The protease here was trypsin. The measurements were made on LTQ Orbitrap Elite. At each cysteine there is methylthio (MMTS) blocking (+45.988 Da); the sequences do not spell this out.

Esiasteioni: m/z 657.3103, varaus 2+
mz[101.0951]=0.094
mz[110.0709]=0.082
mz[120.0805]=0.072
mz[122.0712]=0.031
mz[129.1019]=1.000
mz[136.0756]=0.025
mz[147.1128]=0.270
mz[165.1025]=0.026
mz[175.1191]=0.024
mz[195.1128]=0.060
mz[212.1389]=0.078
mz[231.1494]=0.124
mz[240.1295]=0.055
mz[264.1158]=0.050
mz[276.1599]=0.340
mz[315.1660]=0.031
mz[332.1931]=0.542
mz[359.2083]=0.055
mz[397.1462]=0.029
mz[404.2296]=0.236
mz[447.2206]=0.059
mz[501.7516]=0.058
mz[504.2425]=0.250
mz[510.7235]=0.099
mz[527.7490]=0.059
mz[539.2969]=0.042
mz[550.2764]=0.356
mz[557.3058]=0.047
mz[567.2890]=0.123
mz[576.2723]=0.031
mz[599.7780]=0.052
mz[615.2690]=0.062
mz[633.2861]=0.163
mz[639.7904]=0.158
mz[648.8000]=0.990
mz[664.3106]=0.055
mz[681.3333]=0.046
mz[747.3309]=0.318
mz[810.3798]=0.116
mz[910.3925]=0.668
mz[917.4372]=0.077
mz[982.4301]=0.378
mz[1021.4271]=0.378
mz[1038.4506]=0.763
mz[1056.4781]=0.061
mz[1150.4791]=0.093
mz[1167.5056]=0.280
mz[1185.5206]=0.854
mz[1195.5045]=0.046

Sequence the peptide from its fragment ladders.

Precursor: m/z 657.3103; charge: 2+; neutral mass: 1312.606 Da.

The y series is read from the C-terminus and starts from water plus a proton (19.018):
y1 147.1128: +128.0950 = K
y3 332.1931: +185.0803 = maybe A + N, or G + Q; order not shown
y4 447.2206: +115.0275 = D
y5 504.2425: +57.0219 = G
y6 633.2861: +129.0436 = E
y7 747.3309: +114.0448 = N
y8 910.3925: +163.0616 = Y
y9 1038.4506: +128.0581 = Q
y10 1185.5206: +147.0700 = F
From: last y ion; to: whole peptide (MH+); difference: 128.09 = K

b ions read from the N-terminal end; the starting point is a proton (1.007):
b? 404.2296: +403.2223 = a gap (residues unknown)
b? 567.2890: +163.0594 = Y
b? 681.3333: +114.0443 = N
b? 810.3798: +129.0465 = E
b? 982.4301: +172.0503 = maybe D + G; order not shown
b? 1167.5056: +185.0755 = maybe A + N, or G + Q; order not shown
The last b ion falls 128.10 short of MH+ minus water, which corresponds to K

So far the sequence reads KFQYNEGD{185.0755}K, with masses in place of the unread parts.

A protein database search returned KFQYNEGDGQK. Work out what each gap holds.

The gap of 185.0755 is GQ, calculated 185.080.
The whole peptide comes to 1312.605 Da, against 1312.606 measured.

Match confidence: 99%
What each peak is:
120.0805 imm(F)
129.1019 y1-H2O
136.0756 imm(Y)
147.1128 y1
315.1660 y3-NH3
332.1931 y3
404.2296 b3
447.2206 y4
504.2425 y5
510.7235 y9-H2O 2+
539.2969 a4
567.2890 b4
615.2690 y6-H2O
633.2861 y6
648.8000 precursor-NH3 2+
664.3106 b5-NH3
681.3333 b5
747.3309 y7
810.3798 b6
910.3925 y8
982.4301 b8
1038.4506 y9
1150.4791 b10-NH3
1167.5056 b10
1185.5206 y10